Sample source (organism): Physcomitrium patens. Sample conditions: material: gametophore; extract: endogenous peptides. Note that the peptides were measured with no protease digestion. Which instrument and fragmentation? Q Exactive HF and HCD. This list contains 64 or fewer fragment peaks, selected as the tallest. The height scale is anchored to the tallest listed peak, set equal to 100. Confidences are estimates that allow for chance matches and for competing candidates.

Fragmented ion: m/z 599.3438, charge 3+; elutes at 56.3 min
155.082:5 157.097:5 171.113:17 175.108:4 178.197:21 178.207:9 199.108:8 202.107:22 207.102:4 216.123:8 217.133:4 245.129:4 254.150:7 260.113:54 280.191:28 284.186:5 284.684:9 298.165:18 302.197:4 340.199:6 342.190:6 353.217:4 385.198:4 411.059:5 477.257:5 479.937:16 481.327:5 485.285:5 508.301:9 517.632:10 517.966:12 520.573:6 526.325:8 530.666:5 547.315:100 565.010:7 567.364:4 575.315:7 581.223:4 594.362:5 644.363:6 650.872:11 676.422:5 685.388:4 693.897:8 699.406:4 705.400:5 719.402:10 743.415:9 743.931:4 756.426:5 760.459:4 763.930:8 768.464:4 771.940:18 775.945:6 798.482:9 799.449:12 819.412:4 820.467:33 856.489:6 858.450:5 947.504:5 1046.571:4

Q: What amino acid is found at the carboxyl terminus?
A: Alanine, symbol A.

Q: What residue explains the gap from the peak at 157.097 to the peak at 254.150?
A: The two peaks differ by 97.053; this matches proline (P), residue mass 97.053.

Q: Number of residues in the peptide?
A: 17 residues in total.

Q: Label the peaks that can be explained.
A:
340.199 → y3
477.257 → y4
819.412 → y7
947.504 → y8
1046.571 → y9
644.363 → y11²⁺
693.897 → y12²⁺
771.940 → y14²⁺
820.467 → y15²⁺
547.315 → y15³⁺
157.097 → b2
254.150 → b3
685.388 → y12-NH3²⁺

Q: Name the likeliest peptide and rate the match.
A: GVPGVVQIVKDQVHHIA, probability 99%